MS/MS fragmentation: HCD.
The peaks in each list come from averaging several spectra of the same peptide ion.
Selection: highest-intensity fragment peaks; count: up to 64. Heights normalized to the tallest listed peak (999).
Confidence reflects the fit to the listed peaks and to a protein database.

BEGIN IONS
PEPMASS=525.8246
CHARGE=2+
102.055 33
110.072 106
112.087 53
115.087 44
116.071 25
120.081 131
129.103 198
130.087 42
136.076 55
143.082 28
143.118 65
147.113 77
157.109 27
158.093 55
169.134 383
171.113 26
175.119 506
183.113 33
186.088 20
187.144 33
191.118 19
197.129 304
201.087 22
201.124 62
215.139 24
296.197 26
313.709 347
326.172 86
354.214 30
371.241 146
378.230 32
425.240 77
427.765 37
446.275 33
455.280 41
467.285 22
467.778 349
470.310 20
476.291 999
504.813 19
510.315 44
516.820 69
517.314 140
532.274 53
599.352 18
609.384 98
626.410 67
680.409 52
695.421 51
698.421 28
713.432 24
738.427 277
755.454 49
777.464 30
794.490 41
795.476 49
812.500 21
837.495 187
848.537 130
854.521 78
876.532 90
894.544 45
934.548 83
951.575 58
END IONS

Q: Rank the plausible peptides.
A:
#1 VPVEVRPVR (99%)

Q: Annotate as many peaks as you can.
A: y8++ = 476.291, y1 = 175.119, a2 = 169.134, y8-NH3++ = 467.778, y5++ = 313.709, b2 = 197.129, y6-NH3 = 738.427, y7-NH3 = 837.495, y3 = 371.241, prec-NH3++ = 517.314, a8 = 848.537, y5-NH3 = 609.384, b8 = 876.532, internal-PVE = 326.172, y8-NH3 = 934.548, y7 = 854.521, b4 = 425.240, prec-H2O++ = 516.820, y5 = 626.410, y8 = 951.575, y1-NH3 = 158.093, R-NH3 immonium = 112.087, b6 = 680.409, y6 = 755.454, y4-NH3 = 510.315, y7++ = 427.765, E immonium = 102.055, y6++ = 378.230, y3-NH3 = 354.214, b7 = 777.464, y1-H2O = 157.109, b3 = 296.197, y8-H2O++ = 467.285

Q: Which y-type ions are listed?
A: y1, y3, y5, y6, y7 and y8.